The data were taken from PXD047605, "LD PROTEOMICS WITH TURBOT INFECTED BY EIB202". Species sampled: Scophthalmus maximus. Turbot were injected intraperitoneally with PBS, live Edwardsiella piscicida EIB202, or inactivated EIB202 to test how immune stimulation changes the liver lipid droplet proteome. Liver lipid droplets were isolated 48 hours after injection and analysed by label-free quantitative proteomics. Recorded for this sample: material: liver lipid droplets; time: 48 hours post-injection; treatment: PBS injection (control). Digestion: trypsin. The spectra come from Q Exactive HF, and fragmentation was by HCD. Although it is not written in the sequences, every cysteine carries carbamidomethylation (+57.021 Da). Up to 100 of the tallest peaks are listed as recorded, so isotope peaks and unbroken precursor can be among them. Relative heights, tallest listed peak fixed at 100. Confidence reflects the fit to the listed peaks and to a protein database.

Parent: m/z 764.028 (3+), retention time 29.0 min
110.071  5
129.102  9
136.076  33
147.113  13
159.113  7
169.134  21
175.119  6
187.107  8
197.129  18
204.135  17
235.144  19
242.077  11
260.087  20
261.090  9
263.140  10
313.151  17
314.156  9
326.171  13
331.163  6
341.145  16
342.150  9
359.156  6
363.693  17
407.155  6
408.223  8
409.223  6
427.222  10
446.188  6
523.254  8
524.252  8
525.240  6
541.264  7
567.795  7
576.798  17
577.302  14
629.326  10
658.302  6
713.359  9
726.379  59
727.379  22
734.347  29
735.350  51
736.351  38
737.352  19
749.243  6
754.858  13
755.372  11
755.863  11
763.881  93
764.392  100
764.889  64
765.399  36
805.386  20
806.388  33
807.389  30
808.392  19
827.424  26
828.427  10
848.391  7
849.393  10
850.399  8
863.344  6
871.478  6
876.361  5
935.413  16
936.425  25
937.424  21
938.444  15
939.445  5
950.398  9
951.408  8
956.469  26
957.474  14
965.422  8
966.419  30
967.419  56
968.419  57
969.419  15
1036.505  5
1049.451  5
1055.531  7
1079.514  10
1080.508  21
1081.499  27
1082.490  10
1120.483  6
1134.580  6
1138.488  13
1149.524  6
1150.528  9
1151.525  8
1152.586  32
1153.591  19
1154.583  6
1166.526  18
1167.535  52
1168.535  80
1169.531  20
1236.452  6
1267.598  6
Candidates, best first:
- YVSEATEDTAAPVETPPEEVR, 99%
PTMs: none | Chemical formula: C98H152N24O39 | Monoisotopic mass: 2289.0649 Da | Matched intensity: 22% | Observed mass: 2289.062 Da
Annotated peaks:
* 175.119 = y1
* 629.326 = y5
* 726.379 = y6
* 363.693 = y6++
* 827.424 = y7
* 956.469 = y8
* 1055.531 = y9
* 1152.586 = y10
* 576.798 = y10++
* 263.140 = b2
* 1138.488 = b11
* 1134.580 = y10-H2O
* 567.795 = y10-H2O++
* 1049.451 = b10-H2O
* 1120.483 = b11-H2O
* 235.144 = a2
* 326.171 = int(PVE)
* 359.156 = int(DTAA)
* 427.222 = int(PVET)
* 136.076 = Imm-Y
* 577.302 = y10++ isotope
* 727.379 = y6 isotope
* 828.427 = y7 isotope
* 957.474 = y8 isotope
* 1153.591 = y10 isotope